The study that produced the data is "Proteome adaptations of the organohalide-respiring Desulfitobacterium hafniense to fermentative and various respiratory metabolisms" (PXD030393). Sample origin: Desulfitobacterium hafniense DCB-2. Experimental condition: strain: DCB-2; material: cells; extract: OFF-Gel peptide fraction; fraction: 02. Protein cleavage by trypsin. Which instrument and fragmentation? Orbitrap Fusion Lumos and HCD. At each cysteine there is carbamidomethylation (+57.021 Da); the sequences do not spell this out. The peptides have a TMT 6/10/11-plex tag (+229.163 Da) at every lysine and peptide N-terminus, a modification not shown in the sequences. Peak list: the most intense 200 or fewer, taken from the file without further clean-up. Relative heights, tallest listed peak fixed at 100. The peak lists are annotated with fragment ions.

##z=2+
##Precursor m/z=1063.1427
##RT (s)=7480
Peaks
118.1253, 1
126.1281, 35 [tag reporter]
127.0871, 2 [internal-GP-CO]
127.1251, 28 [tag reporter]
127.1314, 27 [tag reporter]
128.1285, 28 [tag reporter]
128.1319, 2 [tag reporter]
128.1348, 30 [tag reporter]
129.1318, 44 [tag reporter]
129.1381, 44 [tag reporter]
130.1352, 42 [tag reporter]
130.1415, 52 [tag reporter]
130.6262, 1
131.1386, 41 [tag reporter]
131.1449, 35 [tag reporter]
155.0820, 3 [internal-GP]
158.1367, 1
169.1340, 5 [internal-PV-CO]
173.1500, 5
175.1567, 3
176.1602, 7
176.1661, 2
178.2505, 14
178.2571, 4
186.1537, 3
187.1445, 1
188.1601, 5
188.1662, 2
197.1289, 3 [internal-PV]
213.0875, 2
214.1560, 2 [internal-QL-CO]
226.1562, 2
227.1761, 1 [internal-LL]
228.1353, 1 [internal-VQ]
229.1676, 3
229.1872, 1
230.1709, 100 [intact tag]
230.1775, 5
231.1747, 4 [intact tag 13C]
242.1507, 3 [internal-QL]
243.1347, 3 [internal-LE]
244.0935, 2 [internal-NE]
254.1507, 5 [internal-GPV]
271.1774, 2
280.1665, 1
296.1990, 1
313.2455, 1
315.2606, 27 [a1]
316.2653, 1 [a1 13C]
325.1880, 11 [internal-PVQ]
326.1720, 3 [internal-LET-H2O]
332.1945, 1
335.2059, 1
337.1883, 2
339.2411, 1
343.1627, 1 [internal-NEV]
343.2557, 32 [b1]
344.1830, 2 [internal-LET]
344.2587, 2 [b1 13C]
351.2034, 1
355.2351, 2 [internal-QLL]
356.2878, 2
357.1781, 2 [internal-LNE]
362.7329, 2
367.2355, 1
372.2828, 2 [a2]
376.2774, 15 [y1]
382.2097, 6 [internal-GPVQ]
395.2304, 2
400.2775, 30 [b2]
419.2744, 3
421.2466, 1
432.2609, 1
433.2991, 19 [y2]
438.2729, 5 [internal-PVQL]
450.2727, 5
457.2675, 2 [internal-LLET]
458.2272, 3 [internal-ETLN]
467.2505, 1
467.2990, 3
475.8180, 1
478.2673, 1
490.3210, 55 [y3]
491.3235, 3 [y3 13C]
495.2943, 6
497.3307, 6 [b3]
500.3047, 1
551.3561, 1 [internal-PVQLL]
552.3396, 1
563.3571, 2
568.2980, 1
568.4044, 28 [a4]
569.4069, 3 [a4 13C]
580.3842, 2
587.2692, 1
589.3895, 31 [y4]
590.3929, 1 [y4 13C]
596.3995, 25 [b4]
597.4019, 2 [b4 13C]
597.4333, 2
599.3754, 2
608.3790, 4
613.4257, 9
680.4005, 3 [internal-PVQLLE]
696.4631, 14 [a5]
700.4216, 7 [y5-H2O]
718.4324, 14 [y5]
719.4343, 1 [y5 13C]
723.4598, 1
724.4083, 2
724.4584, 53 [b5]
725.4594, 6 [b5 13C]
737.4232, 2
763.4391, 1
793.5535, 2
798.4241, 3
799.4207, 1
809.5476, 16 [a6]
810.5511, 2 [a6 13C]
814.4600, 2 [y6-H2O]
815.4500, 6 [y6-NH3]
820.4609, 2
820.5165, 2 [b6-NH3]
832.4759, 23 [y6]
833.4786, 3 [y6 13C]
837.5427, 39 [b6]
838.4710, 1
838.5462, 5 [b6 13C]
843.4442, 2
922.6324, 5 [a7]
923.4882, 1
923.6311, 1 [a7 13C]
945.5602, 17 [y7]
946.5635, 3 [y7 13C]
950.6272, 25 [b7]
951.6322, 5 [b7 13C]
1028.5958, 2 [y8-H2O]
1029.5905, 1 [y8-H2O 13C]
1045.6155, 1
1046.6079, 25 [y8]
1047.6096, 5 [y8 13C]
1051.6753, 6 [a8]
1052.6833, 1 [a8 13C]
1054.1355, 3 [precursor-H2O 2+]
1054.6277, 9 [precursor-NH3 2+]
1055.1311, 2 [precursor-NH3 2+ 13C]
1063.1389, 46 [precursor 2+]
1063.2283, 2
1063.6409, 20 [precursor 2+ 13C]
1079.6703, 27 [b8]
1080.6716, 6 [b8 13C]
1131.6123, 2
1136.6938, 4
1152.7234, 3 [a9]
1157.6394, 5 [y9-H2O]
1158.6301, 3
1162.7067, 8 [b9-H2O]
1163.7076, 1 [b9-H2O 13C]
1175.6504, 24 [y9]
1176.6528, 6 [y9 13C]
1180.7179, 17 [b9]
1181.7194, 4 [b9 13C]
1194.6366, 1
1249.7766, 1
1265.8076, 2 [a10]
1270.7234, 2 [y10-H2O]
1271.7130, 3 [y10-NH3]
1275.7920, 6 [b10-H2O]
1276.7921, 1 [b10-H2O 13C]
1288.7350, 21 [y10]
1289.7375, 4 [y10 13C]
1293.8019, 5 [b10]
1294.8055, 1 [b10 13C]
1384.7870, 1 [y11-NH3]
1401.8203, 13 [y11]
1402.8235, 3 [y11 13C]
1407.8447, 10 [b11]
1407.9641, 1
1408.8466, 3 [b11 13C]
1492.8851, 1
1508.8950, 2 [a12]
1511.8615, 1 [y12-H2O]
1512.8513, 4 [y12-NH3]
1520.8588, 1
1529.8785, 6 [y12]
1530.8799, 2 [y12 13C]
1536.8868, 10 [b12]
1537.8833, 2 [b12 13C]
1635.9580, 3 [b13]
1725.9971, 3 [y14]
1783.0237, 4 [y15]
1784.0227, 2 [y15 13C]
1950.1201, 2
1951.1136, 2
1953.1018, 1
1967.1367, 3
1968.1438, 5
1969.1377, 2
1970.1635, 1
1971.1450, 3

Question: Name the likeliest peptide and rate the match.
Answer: LGPVQLLETLNEVGGK (confidence 99%)

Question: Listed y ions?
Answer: y1, y2, y3, y4, y5, y6, y7, y8, y9, y10, y11, y12, y14 and y15.

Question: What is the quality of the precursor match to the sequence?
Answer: The theoretical value, m/z 1063.1353, yields a relative error of +7.0 ppm.

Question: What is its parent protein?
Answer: Argininosuccinate synthase (argG, B8FWX2), residues 234 to 249.

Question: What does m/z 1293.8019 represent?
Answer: The peak at m/z 1293.8019 is assigned to b10, which represents the first 10 residues (LGPVQLLETL), charge 1+.